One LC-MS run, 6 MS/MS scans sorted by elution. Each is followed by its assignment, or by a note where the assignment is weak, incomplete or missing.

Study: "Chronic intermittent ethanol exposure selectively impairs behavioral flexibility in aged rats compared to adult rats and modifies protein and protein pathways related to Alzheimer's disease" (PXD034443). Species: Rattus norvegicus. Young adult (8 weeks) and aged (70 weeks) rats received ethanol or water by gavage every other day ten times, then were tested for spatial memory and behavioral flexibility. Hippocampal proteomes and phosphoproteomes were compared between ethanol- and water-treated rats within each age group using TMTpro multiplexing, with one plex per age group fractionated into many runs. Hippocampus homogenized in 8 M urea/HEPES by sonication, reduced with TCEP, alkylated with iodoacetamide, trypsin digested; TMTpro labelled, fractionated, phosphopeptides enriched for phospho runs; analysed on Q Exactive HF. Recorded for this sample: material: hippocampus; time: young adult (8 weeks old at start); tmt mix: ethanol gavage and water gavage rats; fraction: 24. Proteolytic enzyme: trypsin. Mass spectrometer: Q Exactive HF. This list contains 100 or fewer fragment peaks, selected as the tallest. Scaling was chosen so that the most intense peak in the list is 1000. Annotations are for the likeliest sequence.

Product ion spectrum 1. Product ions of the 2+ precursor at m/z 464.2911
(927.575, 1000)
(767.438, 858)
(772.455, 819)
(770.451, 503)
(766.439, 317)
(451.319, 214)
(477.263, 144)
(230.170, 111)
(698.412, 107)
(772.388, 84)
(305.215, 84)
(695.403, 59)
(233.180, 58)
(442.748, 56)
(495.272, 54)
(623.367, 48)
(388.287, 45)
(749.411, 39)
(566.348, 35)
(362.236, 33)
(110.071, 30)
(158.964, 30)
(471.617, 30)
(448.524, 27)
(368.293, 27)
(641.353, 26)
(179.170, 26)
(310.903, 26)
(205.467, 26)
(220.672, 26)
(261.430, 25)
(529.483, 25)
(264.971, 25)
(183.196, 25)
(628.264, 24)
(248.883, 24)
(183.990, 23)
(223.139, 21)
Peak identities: nothing assigned
Match: unknown

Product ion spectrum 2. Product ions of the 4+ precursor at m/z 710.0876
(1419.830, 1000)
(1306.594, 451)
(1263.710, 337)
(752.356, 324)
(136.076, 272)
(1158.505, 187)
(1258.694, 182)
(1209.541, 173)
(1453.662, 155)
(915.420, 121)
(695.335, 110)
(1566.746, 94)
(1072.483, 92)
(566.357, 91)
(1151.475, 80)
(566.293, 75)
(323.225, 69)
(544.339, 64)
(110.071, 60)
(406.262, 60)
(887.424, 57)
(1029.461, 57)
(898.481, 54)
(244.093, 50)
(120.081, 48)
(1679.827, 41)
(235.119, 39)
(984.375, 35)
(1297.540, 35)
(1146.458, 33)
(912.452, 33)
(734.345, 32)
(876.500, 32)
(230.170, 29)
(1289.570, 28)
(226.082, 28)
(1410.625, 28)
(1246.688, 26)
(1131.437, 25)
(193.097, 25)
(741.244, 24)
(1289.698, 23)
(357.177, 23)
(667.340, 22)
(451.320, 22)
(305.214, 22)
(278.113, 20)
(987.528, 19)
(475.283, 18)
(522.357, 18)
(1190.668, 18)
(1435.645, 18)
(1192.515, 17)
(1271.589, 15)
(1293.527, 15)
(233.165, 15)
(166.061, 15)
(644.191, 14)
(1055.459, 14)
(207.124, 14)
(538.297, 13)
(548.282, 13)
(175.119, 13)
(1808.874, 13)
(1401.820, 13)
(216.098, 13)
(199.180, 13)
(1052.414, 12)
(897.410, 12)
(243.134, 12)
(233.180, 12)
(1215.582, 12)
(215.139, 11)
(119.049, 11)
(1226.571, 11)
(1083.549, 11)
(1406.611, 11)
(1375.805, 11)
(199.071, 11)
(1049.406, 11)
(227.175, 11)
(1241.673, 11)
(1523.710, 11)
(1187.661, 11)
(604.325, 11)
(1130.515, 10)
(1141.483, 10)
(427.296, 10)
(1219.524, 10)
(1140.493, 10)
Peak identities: nothing assigned
Match: unidentified

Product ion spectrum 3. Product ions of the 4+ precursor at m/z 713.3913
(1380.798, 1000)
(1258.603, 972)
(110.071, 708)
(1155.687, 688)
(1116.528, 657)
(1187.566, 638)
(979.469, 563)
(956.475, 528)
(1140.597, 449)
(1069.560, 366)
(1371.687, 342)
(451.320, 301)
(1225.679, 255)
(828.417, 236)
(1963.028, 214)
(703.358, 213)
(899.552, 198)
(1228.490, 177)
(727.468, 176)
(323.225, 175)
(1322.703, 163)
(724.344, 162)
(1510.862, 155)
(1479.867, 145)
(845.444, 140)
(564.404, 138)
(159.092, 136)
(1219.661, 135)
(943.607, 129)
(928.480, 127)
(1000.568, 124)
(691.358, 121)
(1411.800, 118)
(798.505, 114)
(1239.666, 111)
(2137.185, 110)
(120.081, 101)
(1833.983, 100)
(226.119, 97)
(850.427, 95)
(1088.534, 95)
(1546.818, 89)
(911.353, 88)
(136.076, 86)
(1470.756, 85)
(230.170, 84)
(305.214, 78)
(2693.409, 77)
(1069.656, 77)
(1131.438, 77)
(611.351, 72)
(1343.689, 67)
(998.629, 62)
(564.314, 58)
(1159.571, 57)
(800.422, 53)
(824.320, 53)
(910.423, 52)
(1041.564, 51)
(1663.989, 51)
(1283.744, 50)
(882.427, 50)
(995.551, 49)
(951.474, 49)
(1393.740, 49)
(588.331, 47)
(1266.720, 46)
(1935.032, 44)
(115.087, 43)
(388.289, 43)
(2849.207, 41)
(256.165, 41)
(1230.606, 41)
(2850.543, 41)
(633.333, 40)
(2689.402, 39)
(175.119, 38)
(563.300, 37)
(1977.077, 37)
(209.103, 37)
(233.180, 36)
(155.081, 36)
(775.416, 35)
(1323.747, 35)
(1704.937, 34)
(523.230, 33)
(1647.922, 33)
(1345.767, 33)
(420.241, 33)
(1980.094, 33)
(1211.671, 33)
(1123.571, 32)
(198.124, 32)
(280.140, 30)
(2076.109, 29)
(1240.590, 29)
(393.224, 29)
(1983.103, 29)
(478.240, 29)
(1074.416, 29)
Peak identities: nothing assigned
Match: unassigned
Some peaks fit a peptide that may have been co-isolated: (tmtpro)-EEQHQLAVTAYIK(tmtpro) (3+, m/z 713.41): y1 451.320, b2 563.300, y2 564.404, b3 691.358, y3 727.468, y4 798.505, b4 828.417, y5 899.552, b5 956.475, b6 1069.560, y7 1069.656, b7 1140.597, b8 1239.666

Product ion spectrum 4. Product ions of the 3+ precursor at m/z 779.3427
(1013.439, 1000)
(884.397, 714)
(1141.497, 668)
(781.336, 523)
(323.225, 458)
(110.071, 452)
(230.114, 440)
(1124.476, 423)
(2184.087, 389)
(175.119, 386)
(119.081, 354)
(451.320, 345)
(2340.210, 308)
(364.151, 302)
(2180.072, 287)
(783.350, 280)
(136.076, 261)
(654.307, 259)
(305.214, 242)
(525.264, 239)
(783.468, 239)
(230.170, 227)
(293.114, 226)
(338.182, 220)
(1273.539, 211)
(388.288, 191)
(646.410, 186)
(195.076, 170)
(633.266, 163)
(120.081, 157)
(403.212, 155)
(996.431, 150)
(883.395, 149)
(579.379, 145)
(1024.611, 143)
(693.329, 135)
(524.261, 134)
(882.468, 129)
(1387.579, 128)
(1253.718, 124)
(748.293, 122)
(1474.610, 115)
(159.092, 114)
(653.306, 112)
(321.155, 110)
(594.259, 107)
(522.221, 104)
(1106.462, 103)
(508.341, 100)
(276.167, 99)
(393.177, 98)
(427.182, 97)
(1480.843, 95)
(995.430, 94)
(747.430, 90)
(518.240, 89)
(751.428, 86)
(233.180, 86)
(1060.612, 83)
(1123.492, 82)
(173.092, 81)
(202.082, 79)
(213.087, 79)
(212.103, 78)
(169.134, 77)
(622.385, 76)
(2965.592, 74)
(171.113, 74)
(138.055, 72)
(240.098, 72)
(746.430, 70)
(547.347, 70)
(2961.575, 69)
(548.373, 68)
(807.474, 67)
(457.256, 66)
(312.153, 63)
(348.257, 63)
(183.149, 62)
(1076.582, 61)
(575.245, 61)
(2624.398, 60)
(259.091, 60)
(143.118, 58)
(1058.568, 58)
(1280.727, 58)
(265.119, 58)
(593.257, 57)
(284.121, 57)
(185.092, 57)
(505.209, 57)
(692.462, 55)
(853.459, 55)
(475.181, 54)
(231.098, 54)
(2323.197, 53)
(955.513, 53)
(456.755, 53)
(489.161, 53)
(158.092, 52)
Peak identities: nothing assigned
Match: no peptide assigned

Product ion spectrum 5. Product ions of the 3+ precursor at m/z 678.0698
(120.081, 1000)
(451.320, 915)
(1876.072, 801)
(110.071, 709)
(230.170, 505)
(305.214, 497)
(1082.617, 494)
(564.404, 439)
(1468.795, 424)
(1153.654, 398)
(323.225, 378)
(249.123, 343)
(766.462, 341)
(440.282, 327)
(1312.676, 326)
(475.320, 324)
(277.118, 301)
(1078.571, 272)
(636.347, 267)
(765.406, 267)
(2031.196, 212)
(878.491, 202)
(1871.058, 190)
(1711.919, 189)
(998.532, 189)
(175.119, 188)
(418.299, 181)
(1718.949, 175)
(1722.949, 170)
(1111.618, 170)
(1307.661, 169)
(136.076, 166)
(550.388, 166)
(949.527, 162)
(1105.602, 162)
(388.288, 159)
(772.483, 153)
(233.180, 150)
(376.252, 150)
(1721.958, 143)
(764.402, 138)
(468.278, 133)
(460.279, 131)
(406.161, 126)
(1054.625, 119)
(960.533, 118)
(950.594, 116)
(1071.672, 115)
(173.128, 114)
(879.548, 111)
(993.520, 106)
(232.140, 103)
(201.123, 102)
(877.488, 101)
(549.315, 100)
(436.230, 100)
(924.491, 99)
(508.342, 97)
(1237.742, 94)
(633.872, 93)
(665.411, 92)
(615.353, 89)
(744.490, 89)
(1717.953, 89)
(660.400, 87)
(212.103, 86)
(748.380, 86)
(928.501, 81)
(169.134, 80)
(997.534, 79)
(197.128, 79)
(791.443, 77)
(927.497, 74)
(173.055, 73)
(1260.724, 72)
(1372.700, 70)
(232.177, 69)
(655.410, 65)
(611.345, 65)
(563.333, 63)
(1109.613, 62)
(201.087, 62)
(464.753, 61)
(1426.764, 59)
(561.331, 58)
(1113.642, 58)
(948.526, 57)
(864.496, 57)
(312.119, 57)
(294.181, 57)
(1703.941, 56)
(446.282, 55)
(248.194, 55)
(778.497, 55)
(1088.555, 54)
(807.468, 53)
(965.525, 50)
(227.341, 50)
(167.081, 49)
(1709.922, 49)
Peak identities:
| m/z | ion |
|---|---|
| 451.320 | y1 |
| 564.404 | y2 |
| 950.594 | y5 |
| 807.468 | y10^2 |
| 1468.795 | b9 |
| 791.443 | b10^2 |
| 120.081 | imm F |
| 305.214 | tag ion |
Match: (tmtpro)-NVNFRFTERLK(tmtpro) (prob. 0.75)

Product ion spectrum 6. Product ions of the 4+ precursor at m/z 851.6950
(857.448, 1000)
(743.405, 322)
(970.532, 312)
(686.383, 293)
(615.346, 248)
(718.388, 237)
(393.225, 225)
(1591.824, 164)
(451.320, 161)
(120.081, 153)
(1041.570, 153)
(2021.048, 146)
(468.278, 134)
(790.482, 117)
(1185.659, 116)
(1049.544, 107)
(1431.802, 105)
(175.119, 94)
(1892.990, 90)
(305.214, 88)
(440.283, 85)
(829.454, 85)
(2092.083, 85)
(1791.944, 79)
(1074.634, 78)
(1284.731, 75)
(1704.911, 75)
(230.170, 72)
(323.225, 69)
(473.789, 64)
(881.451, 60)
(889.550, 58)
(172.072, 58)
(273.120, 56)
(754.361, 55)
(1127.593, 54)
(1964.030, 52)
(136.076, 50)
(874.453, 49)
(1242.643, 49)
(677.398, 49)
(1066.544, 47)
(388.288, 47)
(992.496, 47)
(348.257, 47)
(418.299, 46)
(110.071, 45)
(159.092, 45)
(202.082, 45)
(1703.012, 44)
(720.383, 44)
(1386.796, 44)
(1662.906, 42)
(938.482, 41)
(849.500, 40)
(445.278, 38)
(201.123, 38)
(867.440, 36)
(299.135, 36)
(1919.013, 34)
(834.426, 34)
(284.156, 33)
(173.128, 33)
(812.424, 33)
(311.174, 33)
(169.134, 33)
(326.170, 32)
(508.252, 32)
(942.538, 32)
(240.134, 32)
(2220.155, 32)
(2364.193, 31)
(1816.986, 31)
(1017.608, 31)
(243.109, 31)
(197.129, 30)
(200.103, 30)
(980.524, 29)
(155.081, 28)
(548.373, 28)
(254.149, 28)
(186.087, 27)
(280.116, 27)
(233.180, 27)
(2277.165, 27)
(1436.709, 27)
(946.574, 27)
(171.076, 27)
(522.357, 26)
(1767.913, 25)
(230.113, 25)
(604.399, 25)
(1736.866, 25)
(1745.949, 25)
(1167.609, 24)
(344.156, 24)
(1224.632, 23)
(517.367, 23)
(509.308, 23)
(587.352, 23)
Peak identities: nothing assigned
Match: unassigned